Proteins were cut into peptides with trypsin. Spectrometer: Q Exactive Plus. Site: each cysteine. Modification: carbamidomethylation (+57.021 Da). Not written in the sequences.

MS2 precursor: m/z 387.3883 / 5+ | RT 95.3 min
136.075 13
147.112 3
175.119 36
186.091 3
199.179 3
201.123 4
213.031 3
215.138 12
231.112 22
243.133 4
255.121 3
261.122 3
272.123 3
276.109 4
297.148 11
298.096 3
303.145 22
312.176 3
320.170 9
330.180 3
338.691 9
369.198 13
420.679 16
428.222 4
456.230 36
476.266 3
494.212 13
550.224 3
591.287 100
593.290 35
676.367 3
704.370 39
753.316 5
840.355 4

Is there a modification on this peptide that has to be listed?
None to report.

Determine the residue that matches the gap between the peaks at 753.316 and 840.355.
It works out to 87.039, which fits serine (S) (residue mass 87.032).

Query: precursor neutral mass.
1931.905 Da, obtained as 5 × (m/z − 1.00728).

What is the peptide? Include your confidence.
1. YRVGDLLEFSCHSGHR (confident, 99%)

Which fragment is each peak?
[(175.119, "y1+"), (312.176, "y2+"), (369.198, "y3+"), (456.230, "y4+"), (593.290, "y5+"), (297.148, "y5++"), (753.316, "y6+"), (840.355, "y7+"), (420.679, "y7++"), (494.212, "y8++"), (320.170, "b2+"), (476.266, "b4+"), (591.287, "b5+"), (704.370, "b6+"), (550.224, "y9-NH3++"), (303.145, "b2-NH3+"), (215.138, "LE-CO internal"), (243.133, "LE internal"), (272.123, "VGD internal"), (298.096, "CH internal"), (428.222, "RVGD internal"), (136.075, "imm. Y")]

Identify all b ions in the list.
b2, b4, b5 and b6.

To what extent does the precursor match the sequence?
Against the calculated m/z of 387.3885, the error is -0.5 ppm.